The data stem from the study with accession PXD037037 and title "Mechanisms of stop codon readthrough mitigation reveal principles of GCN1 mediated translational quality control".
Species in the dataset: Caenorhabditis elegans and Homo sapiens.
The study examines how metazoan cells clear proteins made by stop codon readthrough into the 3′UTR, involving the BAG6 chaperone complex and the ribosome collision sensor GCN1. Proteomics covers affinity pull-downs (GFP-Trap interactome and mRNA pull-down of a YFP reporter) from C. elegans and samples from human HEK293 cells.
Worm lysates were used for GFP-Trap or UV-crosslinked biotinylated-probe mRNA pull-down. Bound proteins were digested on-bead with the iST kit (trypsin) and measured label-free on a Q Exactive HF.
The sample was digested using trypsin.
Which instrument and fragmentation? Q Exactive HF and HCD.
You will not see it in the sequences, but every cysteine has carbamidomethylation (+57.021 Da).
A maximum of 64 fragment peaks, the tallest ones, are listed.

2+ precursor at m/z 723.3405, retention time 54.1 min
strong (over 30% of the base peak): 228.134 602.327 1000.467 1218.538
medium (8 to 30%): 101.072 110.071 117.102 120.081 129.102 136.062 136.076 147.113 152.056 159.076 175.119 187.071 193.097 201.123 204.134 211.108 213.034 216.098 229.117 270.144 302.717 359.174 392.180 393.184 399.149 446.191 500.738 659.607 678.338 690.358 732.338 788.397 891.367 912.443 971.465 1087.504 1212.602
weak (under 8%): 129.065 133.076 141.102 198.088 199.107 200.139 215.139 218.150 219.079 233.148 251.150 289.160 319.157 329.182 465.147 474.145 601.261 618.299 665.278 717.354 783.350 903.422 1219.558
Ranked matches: {"VQMSPDADPSSGVR": "confident, 99%"}
Modifications: none | Formula: C58H96N18O23S | Precursor error: +3.3 ppm | Explained intensity: 47% | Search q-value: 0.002 | Species: Caenorhabditis elegans
Fragment ions: 101.07: Imm-Q | 159.08: internal DA-CO | 175.12: y1+ | 187.07: internal DA | 200.14: a2+ | 211.11: b2-NH3+ | 219.08: internal MS | 228.13: b2+ | 359.17: b3+ | 399.15: internal PDAD | 500.74: y10++ | 601.26: y12-NH3++ | 602.33: y6+ | 717.35: y7+ | 788.40: y8+ | 903.42: y9+ | 1000.47: y10+ | 1087.50: y11+ | 1218.54: y12+